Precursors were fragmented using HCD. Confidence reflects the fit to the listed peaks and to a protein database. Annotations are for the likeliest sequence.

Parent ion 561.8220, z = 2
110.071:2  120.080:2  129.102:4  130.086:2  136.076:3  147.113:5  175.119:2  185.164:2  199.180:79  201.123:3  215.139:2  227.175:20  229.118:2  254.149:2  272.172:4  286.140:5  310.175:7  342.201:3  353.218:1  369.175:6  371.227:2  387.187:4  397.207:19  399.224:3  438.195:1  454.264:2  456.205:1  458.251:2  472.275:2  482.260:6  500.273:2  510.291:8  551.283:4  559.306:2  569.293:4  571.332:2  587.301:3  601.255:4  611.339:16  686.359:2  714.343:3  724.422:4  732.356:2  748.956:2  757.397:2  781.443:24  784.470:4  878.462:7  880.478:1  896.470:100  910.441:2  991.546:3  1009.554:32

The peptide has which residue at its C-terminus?
K (lysine).

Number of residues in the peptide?
A total of 10 residues.

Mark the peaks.
147.11 y1 +K; 310.18 y2 +Y; 397.21 y3 +S; 510.29 y4 +L; 611.34 y5 +T; 724.42 y6 +L; 781.44 y7 +G; 896.47 y8 +D; 1009.55 y9 +L; 227.18 b2 +IL; 342.20 b3 +D; 399.22 b4 +G; 129.10 y1-H2O; 130.09 y1-NH3; 878.46 y8-H2O; 991.55 y9-H2O; 199.18 a2; 371.23 a4; 201.12 int LS; 215.14 int LT; 229.12 int LD; 286.14 int LDG; 387.19 int DGLT; 136.08 immonium Y

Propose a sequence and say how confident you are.
1. ILDGLTLSYK: secure, 99%

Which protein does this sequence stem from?
Gamma-tubulin complex component 5 (TUBGCP5, Q96RT8), residues 795 to 804.

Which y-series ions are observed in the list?
y1, y2, y3, y4, y5, y6, y7, y8 and y9.

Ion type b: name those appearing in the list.
b2, b3 and b4.